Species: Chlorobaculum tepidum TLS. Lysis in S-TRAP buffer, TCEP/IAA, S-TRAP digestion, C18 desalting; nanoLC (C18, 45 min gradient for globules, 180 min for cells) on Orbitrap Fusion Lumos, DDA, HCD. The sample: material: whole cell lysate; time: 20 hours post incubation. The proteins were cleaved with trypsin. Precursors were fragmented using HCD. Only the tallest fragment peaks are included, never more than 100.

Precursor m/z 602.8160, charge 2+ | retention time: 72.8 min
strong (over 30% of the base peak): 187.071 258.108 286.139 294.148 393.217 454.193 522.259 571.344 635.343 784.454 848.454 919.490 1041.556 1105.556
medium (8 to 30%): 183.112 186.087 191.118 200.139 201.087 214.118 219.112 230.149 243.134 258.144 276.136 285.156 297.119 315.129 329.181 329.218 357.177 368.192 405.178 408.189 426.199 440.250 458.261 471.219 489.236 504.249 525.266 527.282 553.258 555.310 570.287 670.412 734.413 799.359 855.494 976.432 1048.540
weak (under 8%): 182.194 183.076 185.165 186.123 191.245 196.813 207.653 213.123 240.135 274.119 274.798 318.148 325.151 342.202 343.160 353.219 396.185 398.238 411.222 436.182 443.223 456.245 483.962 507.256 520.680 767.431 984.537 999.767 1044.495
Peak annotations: 294.148 (y2 +M[Oxidation]K), 393.217 (y3 +V), 522.259 (y4 +E), 635.343 (y5 +I), 734.413 (y6 +V), 848.454 (y7 +N), 919.490 (y8 +A), 1048.540 (y9 +E), 1105.556 (y10 +G), 286.139 (b3 +VGE), 357.177 (b4 +A), 471.219 (b5 +N), 570.287 (b6 +V), 230.149 (y2-64), 276.136 (y2-18), 329.218 (y3-64), 458.261 (y4-64), 504.249 (y4-18), 571.344 (y5-64), 670.412 (y6-64), 784.454 (y7-64), 855.494 (y8-64), 984.537 (y9-64), 1041.556 (y10-64), 454.193 (b5-17), 553.258 (b6-17), 258.144 (a3), 329.181 (a4), 443.223 (a5), 183.076 (int EA-18), 186.087 (int AN), 186.123 (int NV-28), 187.071 (int GE), 201.087 (int EA), 214.118 (int NV), 243.134 (int IE), 258.108 (int GEA), 285.156 (int ANV), 297.119 (int EAN-18), 315.129 (int EAN), 342.202 (int VIE), 398.238 (int ANVI), 456.245 (int NVIE), 489.236 (int IEVM[Oxidation])
Candidates, best first:
1) VGEANVIEVM[Oxidation]K (0.99)
Modified residues: oxidation on M10 | Precursor mass error: +0.4 ppm | Taxon: Chlorobaculum tepidum | Measured neutral mass: 1203.617 Da